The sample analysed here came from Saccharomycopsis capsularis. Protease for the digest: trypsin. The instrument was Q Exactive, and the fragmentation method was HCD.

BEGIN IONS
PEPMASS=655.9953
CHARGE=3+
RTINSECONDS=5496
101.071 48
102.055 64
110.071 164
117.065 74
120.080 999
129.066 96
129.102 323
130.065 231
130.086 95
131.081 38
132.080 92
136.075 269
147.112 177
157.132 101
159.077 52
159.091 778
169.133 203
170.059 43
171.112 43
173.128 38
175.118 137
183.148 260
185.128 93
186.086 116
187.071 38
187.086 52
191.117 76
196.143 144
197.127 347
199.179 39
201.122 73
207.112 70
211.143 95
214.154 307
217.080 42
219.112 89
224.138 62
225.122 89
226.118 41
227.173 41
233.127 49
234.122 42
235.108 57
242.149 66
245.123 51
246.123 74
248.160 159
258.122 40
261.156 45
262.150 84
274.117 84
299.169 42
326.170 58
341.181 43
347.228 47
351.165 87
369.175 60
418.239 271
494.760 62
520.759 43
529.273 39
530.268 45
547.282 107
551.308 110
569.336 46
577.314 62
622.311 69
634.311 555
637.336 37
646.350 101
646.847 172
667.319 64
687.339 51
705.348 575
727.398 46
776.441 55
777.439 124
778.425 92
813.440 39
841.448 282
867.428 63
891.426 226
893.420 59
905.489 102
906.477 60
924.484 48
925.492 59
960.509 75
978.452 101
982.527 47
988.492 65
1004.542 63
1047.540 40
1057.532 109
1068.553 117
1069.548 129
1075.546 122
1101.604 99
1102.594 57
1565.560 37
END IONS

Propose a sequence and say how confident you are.
ALRVETGNFSWASEGVSR 0.99

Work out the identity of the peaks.
y1 +R (175.118), y2 +S (262.150), y4 +GV (418.239), y5 +E (547.282), y6 +S (634.311), y7 +A (705.348), y8 +W (891.426), y9 +S (978.452), b2 +AL (185.128), b5 +RVE (569.336), b7 +TG (727.398), b8 +N (841.448), b9++ +F (494.760), b10 +S (1075.546), y2-NH3 (245.123), y5-H2O (529.273), y7-H2O (687.339), b10-H2O (1057.532), b11-H2O++ (622.311), a2 (157.132), internal TG-CO (131.081), internal TG (159.077), internal EG (187.071), internal FS-CO (207.112), internal SE (217.080), internal FS (235.108), internal SW-CO (246.123), internal WA (258.122), internal SW (274.117), imm E (102.055), imm F (120.080), imm W (159.091)

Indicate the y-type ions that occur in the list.
y1, y2, y4, y5, y6, y7, y8 and y9.

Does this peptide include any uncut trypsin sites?
1 altogether: after R3.

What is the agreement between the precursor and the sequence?
m/z calculated: 655.9974. Resulting error: -3.2 ppm.